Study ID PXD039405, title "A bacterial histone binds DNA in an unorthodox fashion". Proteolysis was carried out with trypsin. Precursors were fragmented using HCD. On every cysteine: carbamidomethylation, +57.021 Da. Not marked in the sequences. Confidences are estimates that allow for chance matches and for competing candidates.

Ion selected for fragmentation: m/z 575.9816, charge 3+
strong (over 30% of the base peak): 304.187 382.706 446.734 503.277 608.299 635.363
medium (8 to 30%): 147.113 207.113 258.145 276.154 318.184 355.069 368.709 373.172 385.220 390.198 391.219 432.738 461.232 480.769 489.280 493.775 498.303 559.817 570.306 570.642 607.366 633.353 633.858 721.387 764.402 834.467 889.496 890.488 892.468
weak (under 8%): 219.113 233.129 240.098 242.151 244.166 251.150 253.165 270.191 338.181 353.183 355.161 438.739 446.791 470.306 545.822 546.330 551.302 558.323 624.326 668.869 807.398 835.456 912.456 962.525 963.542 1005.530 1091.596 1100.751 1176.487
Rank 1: IRDLHEQLLFANEK - 99%
Precursor mass error: +1.2 ppm
Bonds covered: 12 of 13
Order not shown by the fragments: I1-R2
Labelled peaks: 147.113 -> y1; 276.154 -> y2; 390.198 -> y3; 461.232 -> y4; 608.299 -> y5; 721.387 -> y6; 834.467 -> y7; 962.525 -> y8; 270.191 -> b2; 385.220 -> b3; 498.303 -> b4; 635.363 -> b5; 318.184 -> b5^2; 764.402 -> b6; 382.706 -> b6^2; 892.468 -> b7; 446.734 -> b7^2; 1005.530 -> b8; 503.277 -> b8^2; 559.817 -> b9^2; 633.353 -> b10^2; 668.869 -> b11^2; 258.145 -> y2-H2O; 373.172 -> y3-NH3; 253.165 -> b2-NH3; 551.302 -> b9-NH3^2; 470.306 -> a4; 607.366 -> a5; 570.306 -> parent-NH3^3; 219.113 -> int. FA; 242.151 -> int. QL; 251.150 -> int. LH; 570.642 -> parent-NH3^3 13C